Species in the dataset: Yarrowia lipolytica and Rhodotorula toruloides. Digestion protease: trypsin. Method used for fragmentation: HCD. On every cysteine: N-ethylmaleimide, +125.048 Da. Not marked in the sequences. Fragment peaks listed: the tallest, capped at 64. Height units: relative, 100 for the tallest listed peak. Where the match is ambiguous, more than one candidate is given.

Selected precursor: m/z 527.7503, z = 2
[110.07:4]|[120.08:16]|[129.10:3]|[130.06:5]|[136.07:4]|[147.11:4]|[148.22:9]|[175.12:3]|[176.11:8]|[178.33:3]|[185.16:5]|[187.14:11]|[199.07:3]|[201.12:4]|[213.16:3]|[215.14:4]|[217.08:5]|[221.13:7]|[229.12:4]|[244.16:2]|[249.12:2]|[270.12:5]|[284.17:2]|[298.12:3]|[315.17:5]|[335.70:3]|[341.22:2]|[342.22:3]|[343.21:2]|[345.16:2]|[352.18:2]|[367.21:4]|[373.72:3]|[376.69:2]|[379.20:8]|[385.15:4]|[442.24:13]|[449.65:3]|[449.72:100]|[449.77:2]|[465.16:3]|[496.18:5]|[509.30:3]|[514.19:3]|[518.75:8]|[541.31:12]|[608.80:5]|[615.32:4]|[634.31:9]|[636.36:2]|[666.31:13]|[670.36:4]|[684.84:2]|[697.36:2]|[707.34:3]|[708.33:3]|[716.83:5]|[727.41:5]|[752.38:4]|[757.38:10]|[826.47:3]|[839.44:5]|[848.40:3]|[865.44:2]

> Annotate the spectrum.
110.07 = imm. H; 129.10 = y(1)-H2O; 147.11 = y(1); 270.12 = a(2); 284.17 = y(2); 298.12 = b(2); 379.20 = y(7)++; 385.15 = b(3); 442.24 = y(4); 496.18 = b(4)-H2O; 514.19 = b(4); 518.75 = precursor-H2O++; 541.31 = y(5); 757.38 = y(7)

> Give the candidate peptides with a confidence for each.
1) [Gln->pyro-Glu]-QWSEVTGHK (99%)